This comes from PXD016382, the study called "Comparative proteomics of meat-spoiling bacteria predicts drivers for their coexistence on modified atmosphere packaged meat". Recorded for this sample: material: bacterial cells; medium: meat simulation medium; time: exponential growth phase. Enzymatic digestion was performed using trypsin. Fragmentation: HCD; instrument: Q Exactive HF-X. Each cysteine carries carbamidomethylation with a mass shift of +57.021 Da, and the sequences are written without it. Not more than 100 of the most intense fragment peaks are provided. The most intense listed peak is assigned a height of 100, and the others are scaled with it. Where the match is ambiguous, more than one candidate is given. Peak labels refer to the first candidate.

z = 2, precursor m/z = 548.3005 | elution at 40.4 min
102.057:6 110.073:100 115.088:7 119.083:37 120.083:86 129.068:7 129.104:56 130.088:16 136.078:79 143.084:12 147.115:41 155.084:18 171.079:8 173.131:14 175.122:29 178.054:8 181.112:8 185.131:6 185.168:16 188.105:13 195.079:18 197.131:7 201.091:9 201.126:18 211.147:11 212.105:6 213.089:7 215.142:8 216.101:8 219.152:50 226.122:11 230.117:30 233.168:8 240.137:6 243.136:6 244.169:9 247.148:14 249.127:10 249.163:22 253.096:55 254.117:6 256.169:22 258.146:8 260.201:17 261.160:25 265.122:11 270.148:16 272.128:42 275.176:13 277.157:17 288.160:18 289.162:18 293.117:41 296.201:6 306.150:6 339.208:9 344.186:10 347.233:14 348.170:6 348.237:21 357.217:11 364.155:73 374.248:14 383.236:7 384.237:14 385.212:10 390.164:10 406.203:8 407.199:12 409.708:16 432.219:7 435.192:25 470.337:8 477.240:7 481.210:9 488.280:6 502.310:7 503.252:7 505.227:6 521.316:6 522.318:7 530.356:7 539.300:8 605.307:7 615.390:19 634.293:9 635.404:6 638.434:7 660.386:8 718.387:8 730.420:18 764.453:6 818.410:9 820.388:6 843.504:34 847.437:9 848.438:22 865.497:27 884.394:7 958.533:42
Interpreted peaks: 175.122 y1; 615.390 y5; 730.420 y6; 843.504 y7; 958.533 y8; 253.096 b2; 481.210 b4; 348.170 b3-H2O; 539.300 precursor-H2O^2; 110.073 immonium H
Candidate: HDIDIVIDR
Estimated confidence: very high, 99%
Calculated monoisotopic mass: 1094.5720 Da
Error: +13.2 ppm
Explained intensity: 18%
Residues the ladder does not order: I5-D8